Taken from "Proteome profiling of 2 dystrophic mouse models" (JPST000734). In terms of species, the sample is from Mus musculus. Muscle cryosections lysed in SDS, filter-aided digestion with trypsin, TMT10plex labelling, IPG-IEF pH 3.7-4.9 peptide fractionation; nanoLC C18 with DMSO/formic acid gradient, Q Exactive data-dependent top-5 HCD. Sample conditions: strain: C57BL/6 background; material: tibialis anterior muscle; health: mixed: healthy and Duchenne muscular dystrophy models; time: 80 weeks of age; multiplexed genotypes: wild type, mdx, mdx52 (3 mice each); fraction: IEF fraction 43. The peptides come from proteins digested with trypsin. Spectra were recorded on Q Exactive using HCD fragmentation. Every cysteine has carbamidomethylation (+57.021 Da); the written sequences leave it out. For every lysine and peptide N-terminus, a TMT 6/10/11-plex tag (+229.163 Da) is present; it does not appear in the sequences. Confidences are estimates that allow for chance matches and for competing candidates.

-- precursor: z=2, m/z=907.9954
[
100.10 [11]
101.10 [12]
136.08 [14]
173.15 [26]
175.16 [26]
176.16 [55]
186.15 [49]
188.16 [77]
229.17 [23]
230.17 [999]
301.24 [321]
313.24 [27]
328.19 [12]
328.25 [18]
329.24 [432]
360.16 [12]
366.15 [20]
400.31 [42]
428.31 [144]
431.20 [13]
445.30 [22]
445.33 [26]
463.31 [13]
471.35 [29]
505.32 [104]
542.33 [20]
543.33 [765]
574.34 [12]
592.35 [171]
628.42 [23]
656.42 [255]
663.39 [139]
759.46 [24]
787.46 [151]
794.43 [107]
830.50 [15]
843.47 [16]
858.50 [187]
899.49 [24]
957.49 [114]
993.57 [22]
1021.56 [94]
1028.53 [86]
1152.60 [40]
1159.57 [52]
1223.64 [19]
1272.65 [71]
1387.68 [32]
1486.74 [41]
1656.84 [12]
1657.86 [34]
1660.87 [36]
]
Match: VVDLMAYMASKE
Match confidence: 0.99
Modified residues: only the fixed ones
Elemental formula: C75[13C]8H137N15[15N]2O23S2
Calculated monoisotopic mass: 1813.9724 Da
Share of listed intensity explained: 90%
Bond coverage: 10 of 11
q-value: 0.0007
Observed mass: 1813.976 Da
Order not fixed by the main ion series: K11-E12
Peak labels: Y immonium (136.08); tag ion (230.17); a1 (301.24); internal VDL (328.19); b1 (329.24); internal DLM (360.16); internal MAY (366.15); a2 (400.31); b2 (428.31); internal DLMA (431.20); y2 (505.32); b3 (543.33); y3-H2O (574.34); y3 (592.35); a4 (628.42); b4 (656.42); y4 (663.39); a5 (759.46); b5 (787.46); y5 (794.43); a6 (830.50); b6 (858.50); parent-NH3++ (899.49); y6 (957.49); a7 (993.57); b7 (1021.56); y7 (1028.53); b8 (1152.60); y8 (1159.57); b9 (1223.64); y9 (1272.65); y10 (1387.68); y11 (1486.74)